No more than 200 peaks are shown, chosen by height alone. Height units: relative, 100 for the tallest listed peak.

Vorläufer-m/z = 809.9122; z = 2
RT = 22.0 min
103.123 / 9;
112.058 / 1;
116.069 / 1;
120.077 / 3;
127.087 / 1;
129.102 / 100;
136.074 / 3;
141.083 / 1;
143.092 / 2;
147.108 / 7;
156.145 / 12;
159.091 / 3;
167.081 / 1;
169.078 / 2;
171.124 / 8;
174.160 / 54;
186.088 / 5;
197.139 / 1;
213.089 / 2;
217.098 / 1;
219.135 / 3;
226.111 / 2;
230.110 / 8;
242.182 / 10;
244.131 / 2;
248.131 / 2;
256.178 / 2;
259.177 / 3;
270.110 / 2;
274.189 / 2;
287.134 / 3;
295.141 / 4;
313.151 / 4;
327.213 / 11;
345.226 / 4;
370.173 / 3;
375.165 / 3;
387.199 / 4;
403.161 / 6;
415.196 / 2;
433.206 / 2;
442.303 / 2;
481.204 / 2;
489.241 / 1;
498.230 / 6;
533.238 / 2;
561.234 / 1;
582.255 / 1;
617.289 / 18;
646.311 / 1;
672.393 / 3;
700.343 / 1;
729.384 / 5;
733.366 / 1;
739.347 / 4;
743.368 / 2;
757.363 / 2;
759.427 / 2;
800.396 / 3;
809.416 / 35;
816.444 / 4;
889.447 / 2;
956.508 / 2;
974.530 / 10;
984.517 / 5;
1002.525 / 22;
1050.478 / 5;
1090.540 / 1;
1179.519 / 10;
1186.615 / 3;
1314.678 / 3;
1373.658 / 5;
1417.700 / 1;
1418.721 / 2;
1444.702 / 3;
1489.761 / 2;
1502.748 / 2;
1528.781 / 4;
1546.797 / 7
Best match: KVTITESGWPSQGQT
Match confidence: firm
Molecular formula: C70H111N19O25
Error: +6.2 ppm
Share of listed intensity explained: 17%
Cleavages seen: 7 of 14
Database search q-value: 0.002
Precursor neutral mass: 1617.810 Da
Termini: one end was not made by the enzyme
Assigned peaks:
y4: 433.206
y6: 617.289
b4: 442.303
b6: 672.393
b7: 759.427
b8: 816.444
b9: 1002.525
b11: 1186.615
b12: 1314.678
y3-18: 287.134
y4-18: 415.196
b9-18: 984.517
a9: 974.530
W immonium: 159.091

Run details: The protease used was trypsin.